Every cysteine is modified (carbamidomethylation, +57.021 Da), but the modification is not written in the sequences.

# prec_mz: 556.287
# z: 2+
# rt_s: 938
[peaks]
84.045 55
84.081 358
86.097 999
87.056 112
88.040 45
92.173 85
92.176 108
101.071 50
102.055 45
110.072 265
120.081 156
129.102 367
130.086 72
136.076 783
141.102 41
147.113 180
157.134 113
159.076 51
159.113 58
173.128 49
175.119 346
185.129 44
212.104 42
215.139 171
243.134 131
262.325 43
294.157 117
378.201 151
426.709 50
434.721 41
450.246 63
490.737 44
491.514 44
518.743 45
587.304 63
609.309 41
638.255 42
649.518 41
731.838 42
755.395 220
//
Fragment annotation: 175.119 = y1; 450.246 = y4; 587.304 = y5; 294.157 = y5++; 755.395 = y7; 378.201 = y7++; 243.134 = b2; 426.709 = y8-NH3++; 490.737 = y9-H2O++; 215.139 = a2; 212.104 = internal NP; 84.045 = E-H2O immonium; 86.097 = L/I immonium; 87.056 = N immonium; 102.055 = E immonium; 110.072 = H immonium; 120.081 = F immonium
What it could be: {"IENPAHGFAR": "99%"}
Matched intensity: 53%
Cleavages seen: 5 of 9
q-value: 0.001
Measured neutral mass: 1110.559 Da
Order taken from the database: I1-E2, P4-A5, G7-A9

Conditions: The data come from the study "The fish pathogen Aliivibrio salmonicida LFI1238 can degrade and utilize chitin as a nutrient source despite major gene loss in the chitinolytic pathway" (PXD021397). Material from Aliivibrio salmonicida LFI1238 was analysed. Recorded for this sample: strain: LFI1238; medium: minimal medium with 1% beta-chitin as sole carbon source; time: mid-exponential phase. Digested with trypsin. These are HCD spectra acquired on Q Exactive.